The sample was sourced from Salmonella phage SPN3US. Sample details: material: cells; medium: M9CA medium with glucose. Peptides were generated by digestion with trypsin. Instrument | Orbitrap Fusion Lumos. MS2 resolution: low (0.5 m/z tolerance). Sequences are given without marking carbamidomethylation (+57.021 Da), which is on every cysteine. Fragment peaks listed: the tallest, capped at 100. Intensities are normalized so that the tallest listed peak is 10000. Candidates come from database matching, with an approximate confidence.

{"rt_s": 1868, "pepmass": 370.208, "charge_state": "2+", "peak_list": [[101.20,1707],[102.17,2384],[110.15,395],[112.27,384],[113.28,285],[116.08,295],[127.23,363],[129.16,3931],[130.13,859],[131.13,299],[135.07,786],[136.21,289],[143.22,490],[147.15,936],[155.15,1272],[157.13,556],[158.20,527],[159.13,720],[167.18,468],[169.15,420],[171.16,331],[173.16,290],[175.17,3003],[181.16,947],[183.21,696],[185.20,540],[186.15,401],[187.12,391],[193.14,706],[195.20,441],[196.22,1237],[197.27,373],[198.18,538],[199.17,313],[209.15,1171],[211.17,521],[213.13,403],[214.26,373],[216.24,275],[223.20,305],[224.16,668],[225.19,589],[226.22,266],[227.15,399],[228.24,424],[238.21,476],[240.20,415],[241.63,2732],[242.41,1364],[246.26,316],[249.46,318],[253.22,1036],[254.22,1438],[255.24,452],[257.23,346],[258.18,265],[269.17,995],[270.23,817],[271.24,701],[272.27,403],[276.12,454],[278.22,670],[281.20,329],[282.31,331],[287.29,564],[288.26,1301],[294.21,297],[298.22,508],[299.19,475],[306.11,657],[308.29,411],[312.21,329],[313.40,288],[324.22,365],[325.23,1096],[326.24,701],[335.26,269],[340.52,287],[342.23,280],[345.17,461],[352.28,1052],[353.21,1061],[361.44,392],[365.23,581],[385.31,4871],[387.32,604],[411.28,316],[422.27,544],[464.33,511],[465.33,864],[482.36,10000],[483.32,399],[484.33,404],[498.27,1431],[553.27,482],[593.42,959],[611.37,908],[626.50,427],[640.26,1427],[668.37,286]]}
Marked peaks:
- y1 +R, 175.17
- y2 +L, 288.26
- y3 +P, 385.31
- y4 +P, 482.36
- y4^2, 241.63
- y5 +E, 611.37
- b2 +GA, 129.16
- y4-NH3, 465.33
- y5-H2O, 593.42
- b3-H2O, 240.20
- a2, 101.20
- y4+i, 483.32
Best match: GAEPPLR [very high]
Mods: none; Chemical formula: C32H54N10O10; Calculated mass: 738.4024 Da; Backbone bonds with an ion: 5 of 6; Stretches of unproven order: G1-A2